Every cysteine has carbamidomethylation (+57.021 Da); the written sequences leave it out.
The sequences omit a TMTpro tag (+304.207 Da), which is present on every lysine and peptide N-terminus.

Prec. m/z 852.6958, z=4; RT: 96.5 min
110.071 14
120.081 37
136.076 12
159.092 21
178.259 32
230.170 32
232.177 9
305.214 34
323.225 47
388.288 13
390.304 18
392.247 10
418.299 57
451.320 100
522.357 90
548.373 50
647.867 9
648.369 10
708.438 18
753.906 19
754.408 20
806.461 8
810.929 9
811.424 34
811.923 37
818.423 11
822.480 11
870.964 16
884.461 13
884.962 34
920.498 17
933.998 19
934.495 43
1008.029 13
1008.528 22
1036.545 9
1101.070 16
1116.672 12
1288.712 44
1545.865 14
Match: SGPFGQIFRPDN(+0.98)FVFGQSGAGNNWAK
Reliability: 30%
Close rivals: SGPFGQ(+0.98)IFRPDNFVFGQSGAGNNWAK (10%); none of these (60%)
Localization is not certain.
Neutral mass: 3406.754 Da
Ions assigned for the leading candidate: 120.081 [imm(F)]; 159.092 [imm(W)]; 305.214 [whole tag]; 392.247 [b1]; 451.320 [y1]; 522.357 [y2]; 647.867 [b9++]; 648.369 [b9++ 13C]; 708.438 [y3]; 753.906 [b11++]; 754.408 [b11++ 13C]; 811.424 [b12++]; 811.923 [y13-NH3++]; 822.480 [y4]; 884.962 [b13++]; 934.495 [b14++]; 1008.029 [b15++]; 1008.528 [b15++ 13C]; 1036.545 [b16++]

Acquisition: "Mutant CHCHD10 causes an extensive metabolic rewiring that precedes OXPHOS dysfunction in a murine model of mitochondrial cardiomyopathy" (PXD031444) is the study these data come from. Sample species: Mus musculus. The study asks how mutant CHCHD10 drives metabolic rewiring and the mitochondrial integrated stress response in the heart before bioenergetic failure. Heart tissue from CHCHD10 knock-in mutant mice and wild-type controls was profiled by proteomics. Sample conditions: material: heart. Digestion protease: trypsin. Instrument used: Orbitrap Fusion Lumos. Fragmentation used: HCD.